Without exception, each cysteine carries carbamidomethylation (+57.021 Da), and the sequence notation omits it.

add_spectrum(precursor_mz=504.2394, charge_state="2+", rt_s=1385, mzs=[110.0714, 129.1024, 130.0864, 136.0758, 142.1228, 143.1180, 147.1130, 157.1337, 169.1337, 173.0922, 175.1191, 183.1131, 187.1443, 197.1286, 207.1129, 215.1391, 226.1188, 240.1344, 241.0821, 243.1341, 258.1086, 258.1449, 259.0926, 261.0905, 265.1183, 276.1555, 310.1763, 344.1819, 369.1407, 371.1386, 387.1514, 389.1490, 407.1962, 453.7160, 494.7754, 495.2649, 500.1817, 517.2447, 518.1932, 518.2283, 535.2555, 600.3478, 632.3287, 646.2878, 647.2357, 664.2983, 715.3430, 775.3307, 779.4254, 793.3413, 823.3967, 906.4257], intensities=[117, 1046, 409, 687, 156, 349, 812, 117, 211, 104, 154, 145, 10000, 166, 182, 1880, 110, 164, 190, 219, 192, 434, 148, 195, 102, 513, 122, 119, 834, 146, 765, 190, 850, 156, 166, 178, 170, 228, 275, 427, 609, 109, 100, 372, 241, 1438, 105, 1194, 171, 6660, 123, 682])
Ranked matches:
1. TLEEQMEK [firm]
Mods: none; Elemental formula: C41H70N10O17S; Mass error: +0.1 ppm; Intensity explained: 88%; Observed mass: 1006.464 Da; Order not fixed by the main ion series: none
Peak identities:
129.1024 y1-H2O
130.0864 y1-NH3
147.1130 y1
187.1443 a2
197.1286 b2-H2O
215.1391 b2
241.0821 int EE-H2O
243.1341 int LE
258.1086 int EQ
258.1449 y2-H2O
259.0926 int EE
261.0905 int ME
276.1555 y2
344.1819 b3
369.1407 int EEQ-H2O
371.1386 int EQM-H2O
387.1514 int EEQ
389.1490 int EQM
407.1962 y3
453.7160 y7(2+)
517.2447 y4-H2O
518.1932 int EEQM
518.2283 y4-NH3
535.2555 y4
646.2878 y5-H2O
664.2983 y5
775.3307 y6-H2O
793.3413 y6
906.4257 y7

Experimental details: Species in the dataset: Sulfurospirillum multivorans and Sulfurospirillum cavolei NBRC 109482. Experimental condition: material: cells; extract: crude extract, short SDS gel cleanup. Proteolysis was carried out with trypsin. These are HCD spectra acquired on Orbitrap Fusion.